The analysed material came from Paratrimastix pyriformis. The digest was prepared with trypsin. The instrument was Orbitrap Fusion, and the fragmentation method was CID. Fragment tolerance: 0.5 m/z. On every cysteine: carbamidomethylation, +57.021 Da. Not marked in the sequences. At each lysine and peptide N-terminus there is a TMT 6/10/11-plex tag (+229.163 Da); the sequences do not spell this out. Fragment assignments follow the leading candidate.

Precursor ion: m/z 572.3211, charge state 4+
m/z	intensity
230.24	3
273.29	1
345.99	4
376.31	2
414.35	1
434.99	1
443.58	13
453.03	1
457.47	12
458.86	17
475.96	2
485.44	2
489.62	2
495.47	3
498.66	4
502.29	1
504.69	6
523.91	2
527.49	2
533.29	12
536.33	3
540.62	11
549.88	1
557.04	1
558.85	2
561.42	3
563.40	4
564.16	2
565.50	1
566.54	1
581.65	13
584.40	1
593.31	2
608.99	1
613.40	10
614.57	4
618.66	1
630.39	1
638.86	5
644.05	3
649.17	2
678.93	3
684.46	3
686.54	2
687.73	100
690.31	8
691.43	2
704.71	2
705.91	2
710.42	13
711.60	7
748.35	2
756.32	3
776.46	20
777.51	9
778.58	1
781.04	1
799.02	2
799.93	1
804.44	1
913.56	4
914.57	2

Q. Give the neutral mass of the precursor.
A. 2285.255 Da, the result of (m/z minus 1.00728) times 4.

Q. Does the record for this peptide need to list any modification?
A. None.

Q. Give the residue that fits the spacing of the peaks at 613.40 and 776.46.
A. The gap comes to 163.06. The residue that fits is tyrosine (Y), residue mass 163.06.

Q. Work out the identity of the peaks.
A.
536.33: y2
593.31: y3
690.31: y4
581.65: y6^2
638.86: y7^2
687.73: y8^2
458.86: y8^3
485.44: b3
613.40: b4
776.46: b5
913.56: b6
457.47: b6^2
563.40: b8^2
799.02: b10^2
533.29: b10^3
614.57: b4 13C
691.43: y4 13C
777.51: b5 13C
914.57: b6 13C

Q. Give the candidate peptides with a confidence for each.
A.
1. LAAQYHPDKNPGCK [very high]

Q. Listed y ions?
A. y2, y3, y4, y6, y7 and y8.

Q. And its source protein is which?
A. protein-tyrosine-phosphatase (PAPYR_1863, A0ABQ8UYB5), residues 453 to 466.

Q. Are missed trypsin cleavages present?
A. 1 left uncut: after K9.